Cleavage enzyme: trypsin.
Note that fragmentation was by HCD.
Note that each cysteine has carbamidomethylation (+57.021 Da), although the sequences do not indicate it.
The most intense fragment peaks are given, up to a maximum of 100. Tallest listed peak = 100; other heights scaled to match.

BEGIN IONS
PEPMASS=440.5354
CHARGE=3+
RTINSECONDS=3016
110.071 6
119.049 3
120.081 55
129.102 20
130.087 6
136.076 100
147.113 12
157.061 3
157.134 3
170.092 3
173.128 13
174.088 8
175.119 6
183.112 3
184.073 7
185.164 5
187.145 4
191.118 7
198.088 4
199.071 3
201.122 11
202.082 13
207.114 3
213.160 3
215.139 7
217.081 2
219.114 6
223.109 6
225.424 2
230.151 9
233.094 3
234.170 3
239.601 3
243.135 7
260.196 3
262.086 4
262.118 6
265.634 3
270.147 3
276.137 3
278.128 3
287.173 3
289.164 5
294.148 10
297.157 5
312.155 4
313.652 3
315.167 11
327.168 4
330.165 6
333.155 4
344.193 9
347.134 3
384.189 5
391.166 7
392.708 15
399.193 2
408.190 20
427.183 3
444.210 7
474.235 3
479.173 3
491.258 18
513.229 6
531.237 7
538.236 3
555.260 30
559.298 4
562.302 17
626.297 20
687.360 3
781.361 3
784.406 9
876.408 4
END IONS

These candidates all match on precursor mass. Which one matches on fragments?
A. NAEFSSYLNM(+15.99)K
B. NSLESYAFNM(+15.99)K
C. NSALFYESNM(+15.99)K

B, which is NSLESYAFNM(+15.99)K.

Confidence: firm
Annotated peaks: {"147.11": "y1", "294.15": "y2", "408.19": "y3", "555.26": "y4", "626.30": "y5", "313.65": "y5++", "202.08": "b2", "315.17": "b3", "444.21": "b4", "531.24": "b5", "129.10": "y1-H2O", "130.09": "y1-NH3", "230.15": "y2-CH4SO", "276.14": "y2-H2O", "344.19": "y3-CH4SO", "391.17": "y3-NH3", "491.26": "y4-CH4SO", "538.24": "y4-NH3", "562.30": "y5-CH4SO", "184.07": "b2-H2O", "297.16": "b3-H2O", "427.18": "b4-NH3", "513.23": "b5-H2O", "174.09": "a2", "287.17": "a3", "173.13": "int. SL-CO", "183.11": "int. SL-H2O", "191.12": "int. AF-CO", "199.07": "int. ES-H2O", "201.12": "int. SL", "215.14": "int. LE-CO", "217.08": "int. ES", "219.11": "int. AF", "243.14": "int. LE", "262.09": "int. NM(+15.99)", "262.12": "int. FN", "312.16": "int. SLE-H2O", "330.17": "int. SLE", "333.16": "int. AFN", "120.08": "immonium F", "136.08": "immonium Y"}